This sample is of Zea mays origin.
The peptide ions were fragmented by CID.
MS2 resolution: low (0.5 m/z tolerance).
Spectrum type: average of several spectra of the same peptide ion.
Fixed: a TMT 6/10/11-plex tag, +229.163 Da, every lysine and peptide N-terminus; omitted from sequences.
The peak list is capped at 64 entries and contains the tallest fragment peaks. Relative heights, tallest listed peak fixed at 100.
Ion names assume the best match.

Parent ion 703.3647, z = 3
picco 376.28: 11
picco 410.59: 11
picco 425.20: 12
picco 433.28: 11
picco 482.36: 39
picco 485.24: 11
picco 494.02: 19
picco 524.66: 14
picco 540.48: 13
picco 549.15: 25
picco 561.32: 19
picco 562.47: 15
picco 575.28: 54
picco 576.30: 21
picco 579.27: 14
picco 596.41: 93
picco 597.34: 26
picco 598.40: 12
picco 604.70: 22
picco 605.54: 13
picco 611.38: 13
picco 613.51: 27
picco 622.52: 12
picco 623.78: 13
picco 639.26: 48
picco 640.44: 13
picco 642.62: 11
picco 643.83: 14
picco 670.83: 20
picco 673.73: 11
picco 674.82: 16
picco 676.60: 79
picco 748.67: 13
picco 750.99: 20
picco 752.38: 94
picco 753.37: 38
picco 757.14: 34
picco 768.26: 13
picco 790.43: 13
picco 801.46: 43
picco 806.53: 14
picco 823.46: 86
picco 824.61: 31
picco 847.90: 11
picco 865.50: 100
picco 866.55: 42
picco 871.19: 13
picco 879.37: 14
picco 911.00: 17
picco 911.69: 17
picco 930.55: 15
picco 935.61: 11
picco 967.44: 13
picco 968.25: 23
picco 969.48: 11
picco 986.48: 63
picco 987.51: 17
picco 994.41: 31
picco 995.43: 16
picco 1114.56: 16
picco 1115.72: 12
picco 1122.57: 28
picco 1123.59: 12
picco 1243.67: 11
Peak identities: 425.20 -> y3+, 482.36 -> y4+, 596.41 -> y5+, 823.46 -> y7+, 986.48 -> y8+, 494.02 -> y8++, 1114.56 -> y9+, 1243.67 -> y10+, 622.52 -> y10++, 639.26 -> b3+, 752.38 -> b4+, 865.50 -> b5+, 994.41 -> b6+, 1122.57 -> b7+, 757.14 -> b10++, 911.00 -> b13++, 967.44 -> b14++, 579.27 -> y5-NH3+, 611.38 -> a3+, 597.34 -> y5+ isotope, 640.44 -> b3+ isotope, 753.37 -> b4+ isotope, 824.61 -> y7+ isotope, 987.51 -> y8+ isotope, 995.43 -> b6+ isotope, 1115.72 -> y9+ isotope, 1123.59 -> b7+ isotope
Match: M[+15.9949]FDLIEQYNLNGHIR (99%)
Modifications: oxidation on M1; Formula: C91[13C]4H147N24[15N]O27S; Calculated monoisotopic mass: 2107.0724 Da; Bond coverage: 11 of 14; Organism: Zea mays; Stretches of unproven order: M1-D3, N9-L10